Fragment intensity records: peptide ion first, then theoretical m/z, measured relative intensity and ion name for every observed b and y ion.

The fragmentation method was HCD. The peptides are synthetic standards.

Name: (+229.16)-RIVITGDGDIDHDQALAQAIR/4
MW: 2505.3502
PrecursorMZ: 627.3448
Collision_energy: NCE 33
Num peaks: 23
175.119 250 y_1+
288.203 90 y_2+
487.299 150 y_4+
492.806 340 b_7++
507.946 240 b_12+++
546.288 999 b_13+++
558.336 480 y_5+
561.804 340 y_10++
578.830 949 b_9++
588.974 839 b_14+++
612.653 609 b_15+++
619.318 270 y_11++
635.372 110 b_10++
650.348 160 b_16+++
671.420 420 y_6+
675.860 160 y_12++
692.885 999 b_11++
742.457 410 y_7+
761.884 90 y_14++
870.516 280 y_8+
898.432 100 y_17++
985.543 310 y_9+
1010.537 90 b_17++

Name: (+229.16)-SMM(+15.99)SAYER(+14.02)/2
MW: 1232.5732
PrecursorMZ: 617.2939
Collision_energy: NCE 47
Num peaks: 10
189.135 999 y_1+
317.202 340 b_1+
318.177 50 y_2+
448.243 220 b_2+
481.241 30 y_3+
552.278 200 y_4+
595.278 30 b_3+
639.310 130 y_5+
682.310 40 b_4+
753.347 130 b_5+

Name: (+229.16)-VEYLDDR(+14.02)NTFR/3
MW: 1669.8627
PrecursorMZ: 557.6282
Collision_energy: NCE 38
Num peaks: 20
175.119 220 y_1+
322.187 40 y_2+
329.239 110 b_1+
354.201 280 y_5++
411.714 999 y_6++
423.235 50 y_3+
458.281 240 b_2+
469.228 80 y_7++
537.278 160 y_4+
567.803 10 b_7++
607.302 40 y_9++
621.345 190 b_3+
624.825 30 b_8++
671.823 20 y_10++
675.349 40 b_9++
707.395 10 y_5+
734.429 60 b_4+
748.883 40 b_10++
849.456 280 b_5+
964.482 30 b_6+

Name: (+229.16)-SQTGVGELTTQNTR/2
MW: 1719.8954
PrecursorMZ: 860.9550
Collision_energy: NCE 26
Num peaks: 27
175.119 529 y_1+
276.167 160 y_2+
317.202 729 b_1+
390.210 190 y_3+
445.261 839 b_2+
518.268 110 y_4+
546.308 689 b_3+
603.330 380 b_4+
619.316 270 y_5+
702.398 999 b_5+
702.857 30 y_13++
720.363 320 y_6+
759.420 220 b_6+
833.448 699 y_7+
888.462 699 b_7+
962.490 100 y_8+
1001.547 350 b_8+
1019.512 609 y_9+
1102.594 230 b_9+
1118.580 120 y_10+
1175.601 340 y_11+
1203.642 110 b_10+
1276.649 300 y_12+
1331.700 110 b_11+
1404.708 190 y_13+
1445.743 80 b_12+
1546.791 110 b_13+

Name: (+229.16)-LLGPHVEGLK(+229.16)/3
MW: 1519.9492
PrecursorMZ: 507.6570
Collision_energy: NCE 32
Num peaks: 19
343.254 30 b_1+
374.239 999 b_5++
376.276 160 y_1+
423.774 170 b_6++
456.279 10 y_6++
456.338 30 b_2+
488.295 200 b_7++
489.360 70 y_2+
504.806 20 y_7++
513.360 460 b_3+
516.806 110 b_8++
546.381 420 y_3+
573.348 20 b_9++
589.858 20 y_9++
610.413 160 b_4+
675.424 619 y_4+
747.471 140 b_5+
774.492 280 y_5+
911.551 30 y_6+